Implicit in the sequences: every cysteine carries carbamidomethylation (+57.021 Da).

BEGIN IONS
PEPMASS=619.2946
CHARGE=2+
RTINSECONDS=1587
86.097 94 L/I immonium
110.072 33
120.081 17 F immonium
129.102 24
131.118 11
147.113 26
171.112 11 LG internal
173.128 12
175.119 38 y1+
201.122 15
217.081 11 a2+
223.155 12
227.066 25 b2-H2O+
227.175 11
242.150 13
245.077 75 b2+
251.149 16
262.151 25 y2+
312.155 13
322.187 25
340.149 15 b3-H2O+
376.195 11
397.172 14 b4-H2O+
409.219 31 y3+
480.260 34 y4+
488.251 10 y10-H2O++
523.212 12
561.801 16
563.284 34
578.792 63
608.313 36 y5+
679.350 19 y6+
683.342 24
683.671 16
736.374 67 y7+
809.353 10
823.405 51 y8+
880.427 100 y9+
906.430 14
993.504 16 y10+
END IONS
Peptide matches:
* EDLGSGAQAFSR: very strong
Mods: none | Precursor mass error: +0.9 ppm | Share of listed intensity explained: 63% | Backbone bonds with an ion: 10 of 11 | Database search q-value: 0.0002

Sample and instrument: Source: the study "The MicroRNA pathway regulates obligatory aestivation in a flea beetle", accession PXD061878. The sample is from Psylliodes chrysocephalus. Sample details: material: whole body, adult females (pool of 4). The enzyme used for digestion was trypsin. MS/MS on Q Exactive, fragmentation by HCD.